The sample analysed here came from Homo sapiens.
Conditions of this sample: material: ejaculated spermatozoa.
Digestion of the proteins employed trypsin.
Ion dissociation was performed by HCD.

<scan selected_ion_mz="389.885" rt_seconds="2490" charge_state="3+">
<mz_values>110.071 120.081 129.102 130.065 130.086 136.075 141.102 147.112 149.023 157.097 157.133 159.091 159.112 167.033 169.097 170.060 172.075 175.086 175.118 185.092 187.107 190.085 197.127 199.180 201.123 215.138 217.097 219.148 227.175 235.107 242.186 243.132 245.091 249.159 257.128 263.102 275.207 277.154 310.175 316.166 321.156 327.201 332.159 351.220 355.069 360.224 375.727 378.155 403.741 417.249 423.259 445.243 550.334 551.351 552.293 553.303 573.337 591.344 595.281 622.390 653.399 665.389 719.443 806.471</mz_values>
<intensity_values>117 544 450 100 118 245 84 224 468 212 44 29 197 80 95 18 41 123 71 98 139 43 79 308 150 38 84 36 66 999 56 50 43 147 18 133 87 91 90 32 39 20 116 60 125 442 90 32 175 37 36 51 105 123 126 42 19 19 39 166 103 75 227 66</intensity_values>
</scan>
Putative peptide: DFVSPAYLKK (confidence 0.99)
Mods: none; Elemental formula: C56H86N12O15; Intensity explained: 64%; Bond coverage: 7 of 9; Measured neutral mass: 1166.633 Da; Residues the ladder does not order: D1-F2, Y7-L8
Assignments:
* 120.081 = Imm-F
* 129.102 = y1-H2O
* 130.086 = y1-NH3
* 136.075 = Imm-Y
* 141.102 = int(PA-CO)
* 147.112 = y1
* 157.097 = int(SP-CO)
* 159.112 = int(VS-CO)
* 169.097 = int(PA)
* 185.092 = int(SP)
* 187.107 = int(VS)
* 235.107 = a2
* 242.186 = int(LK)
* 245.091 = b2-H2O
* 249.159 = int(YL-CO)
* 263.102 = b2
* 275.207 = y2
* 277.154 = int(YL)
* 332.159 = int(PAY)
* 360.224 = y6^2
* 403.741 = y7^2
* 445.243 = int(PAYL)
* 551.351 = y4
* 573.337 = int(PAYLK)
* 622.390 = y5
* 719.443 = y6
* 806.471 = y7